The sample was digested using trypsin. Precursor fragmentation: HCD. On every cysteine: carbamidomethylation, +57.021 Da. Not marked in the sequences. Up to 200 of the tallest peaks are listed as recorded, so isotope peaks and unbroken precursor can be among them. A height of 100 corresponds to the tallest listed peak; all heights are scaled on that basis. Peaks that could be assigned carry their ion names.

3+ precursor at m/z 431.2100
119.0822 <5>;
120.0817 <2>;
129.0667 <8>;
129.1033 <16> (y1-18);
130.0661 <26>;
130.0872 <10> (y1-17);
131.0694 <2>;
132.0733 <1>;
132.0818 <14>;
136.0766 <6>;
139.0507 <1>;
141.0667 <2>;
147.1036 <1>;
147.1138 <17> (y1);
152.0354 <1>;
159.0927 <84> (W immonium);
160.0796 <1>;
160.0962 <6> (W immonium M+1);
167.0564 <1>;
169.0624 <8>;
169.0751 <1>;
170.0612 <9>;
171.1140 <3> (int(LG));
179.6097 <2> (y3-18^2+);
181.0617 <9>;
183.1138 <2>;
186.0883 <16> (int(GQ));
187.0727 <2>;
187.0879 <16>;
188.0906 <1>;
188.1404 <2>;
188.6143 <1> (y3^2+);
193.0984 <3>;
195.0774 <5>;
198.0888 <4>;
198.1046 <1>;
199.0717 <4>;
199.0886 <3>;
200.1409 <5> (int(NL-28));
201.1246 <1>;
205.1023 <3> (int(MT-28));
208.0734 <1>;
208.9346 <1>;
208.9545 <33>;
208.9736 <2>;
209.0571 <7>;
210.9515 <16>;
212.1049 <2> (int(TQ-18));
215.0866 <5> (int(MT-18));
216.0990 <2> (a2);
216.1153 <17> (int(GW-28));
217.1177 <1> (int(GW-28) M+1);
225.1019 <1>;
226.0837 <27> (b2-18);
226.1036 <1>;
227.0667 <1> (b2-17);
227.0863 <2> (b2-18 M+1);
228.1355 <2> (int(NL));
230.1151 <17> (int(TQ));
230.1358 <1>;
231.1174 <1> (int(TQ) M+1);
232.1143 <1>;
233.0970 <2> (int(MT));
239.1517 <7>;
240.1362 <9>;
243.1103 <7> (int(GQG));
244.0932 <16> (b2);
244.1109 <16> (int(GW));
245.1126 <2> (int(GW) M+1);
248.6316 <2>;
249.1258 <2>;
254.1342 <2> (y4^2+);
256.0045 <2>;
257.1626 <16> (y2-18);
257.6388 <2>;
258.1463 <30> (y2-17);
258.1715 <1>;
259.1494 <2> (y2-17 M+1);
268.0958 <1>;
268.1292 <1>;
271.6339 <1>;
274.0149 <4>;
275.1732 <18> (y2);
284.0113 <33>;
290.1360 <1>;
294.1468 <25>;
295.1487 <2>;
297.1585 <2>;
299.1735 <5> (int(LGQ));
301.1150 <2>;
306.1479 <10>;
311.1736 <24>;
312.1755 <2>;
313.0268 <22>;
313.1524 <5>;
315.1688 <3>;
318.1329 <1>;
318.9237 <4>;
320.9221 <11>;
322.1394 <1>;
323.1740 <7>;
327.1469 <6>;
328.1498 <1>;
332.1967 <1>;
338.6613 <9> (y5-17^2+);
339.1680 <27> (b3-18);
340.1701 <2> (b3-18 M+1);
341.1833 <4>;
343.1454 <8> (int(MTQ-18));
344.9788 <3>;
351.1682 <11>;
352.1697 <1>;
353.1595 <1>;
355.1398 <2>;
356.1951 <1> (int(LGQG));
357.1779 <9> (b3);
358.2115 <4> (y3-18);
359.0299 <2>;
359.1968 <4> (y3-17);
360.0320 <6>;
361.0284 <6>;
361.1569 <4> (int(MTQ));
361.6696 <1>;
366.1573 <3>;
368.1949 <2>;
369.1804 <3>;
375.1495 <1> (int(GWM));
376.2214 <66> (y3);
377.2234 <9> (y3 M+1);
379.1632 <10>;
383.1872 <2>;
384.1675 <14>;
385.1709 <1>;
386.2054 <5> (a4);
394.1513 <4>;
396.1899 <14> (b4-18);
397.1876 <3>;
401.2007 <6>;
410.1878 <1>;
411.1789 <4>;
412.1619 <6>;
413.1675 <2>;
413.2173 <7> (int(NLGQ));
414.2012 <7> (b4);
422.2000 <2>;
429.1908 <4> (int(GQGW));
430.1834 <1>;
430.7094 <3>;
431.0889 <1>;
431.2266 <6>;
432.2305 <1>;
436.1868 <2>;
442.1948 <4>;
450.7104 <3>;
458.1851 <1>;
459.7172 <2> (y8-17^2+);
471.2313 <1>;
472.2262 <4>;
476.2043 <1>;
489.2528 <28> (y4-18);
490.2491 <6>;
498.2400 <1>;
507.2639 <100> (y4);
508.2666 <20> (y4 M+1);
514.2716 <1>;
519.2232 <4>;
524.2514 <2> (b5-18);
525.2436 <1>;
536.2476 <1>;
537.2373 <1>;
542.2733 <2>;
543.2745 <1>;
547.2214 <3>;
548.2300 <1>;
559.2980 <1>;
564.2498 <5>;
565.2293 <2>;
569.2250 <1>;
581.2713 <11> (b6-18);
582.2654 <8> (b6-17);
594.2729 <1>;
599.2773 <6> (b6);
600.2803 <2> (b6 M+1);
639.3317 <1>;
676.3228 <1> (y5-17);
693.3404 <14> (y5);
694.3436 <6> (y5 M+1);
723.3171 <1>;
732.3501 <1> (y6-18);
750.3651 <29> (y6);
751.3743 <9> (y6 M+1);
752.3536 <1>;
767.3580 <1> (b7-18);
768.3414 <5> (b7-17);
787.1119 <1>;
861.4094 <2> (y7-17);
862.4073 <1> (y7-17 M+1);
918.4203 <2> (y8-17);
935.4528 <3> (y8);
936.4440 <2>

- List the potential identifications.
  ENLGQGWMTQK
Assignment confidence: firm
Also possible: none

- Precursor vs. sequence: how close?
  From the calculated m/z, 431.2082, an error of +4.3 ppm follows.

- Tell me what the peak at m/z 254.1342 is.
  The m/z 254.1342 peak is y4^2+, meaning the last 4 residues (MTQK), charge 2+.

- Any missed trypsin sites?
  The peptide contains none.